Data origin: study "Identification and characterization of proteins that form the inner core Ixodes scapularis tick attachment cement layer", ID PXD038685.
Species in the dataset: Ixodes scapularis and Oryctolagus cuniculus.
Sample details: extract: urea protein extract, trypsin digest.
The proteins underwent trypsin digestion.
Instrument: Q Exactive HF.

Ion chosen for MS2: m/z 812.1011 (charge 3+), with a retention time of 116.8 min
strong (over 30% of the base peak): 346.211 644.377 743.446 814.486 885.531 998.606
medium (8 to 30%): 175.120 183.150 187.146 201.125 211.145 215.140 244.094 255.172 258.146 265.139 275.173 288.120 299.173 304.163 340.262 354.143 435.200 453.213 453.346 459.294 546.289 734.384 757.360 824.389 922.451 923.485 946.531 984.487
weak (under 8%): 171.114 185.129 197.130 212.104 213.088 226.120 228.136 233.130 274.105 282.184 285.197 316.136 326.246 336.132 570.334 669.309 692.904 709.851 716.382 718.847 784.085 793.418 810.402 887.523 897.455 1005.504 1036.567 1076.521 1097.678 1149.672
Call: ESHVPLAGMTADQVLAAVGQIAQK [99%]
PTMs: none
Chemical formula: C105H176N30O34S
Calculated mass: 2433.2686 Da
Explained intensity: 66%
Backbone bonds with an ion: 13 of 23
Protein: NADH dehydrogenase [ubiquinone] 1 alpha subcomplex subunit 2 (8031708, Q4PM50)
Protein positions: 72-95
Neutral mass: 2433.281 Da
Identified fragments: 275.173 = y2, 346.211 = y3, 459.294 = y4, 644.377 = y6, 743.446 = y7, 814.486 = y8, 885.531 = y9, 998.606 = y10, 1097.678 = y11, 354.143 = b3, 453.213 = b4, 734.384 = b7, 922.451 = b9, 669.309 = b13²⁺, 718.847 = b14²⁺, 258.146 = y2-NH3, 570.334 = y5-NH3, 336.132 = b3-H2O, 435.200 = b4-H2O, 716.382 = b7-H2O, 1076.521 = b11-H2O, 709.851 = b14-H2O²⁺, 171.114 = int. AV, 183.150 = int. PL-CO, 185.129 = int. LA, 197.130 = int. VP, 211.145 = int. PL, 228.136 = int. QV, 244.094 = int. DQ, 282.184 = int. PLA, 288.120 = int. TAD, 299.173 = int. GQI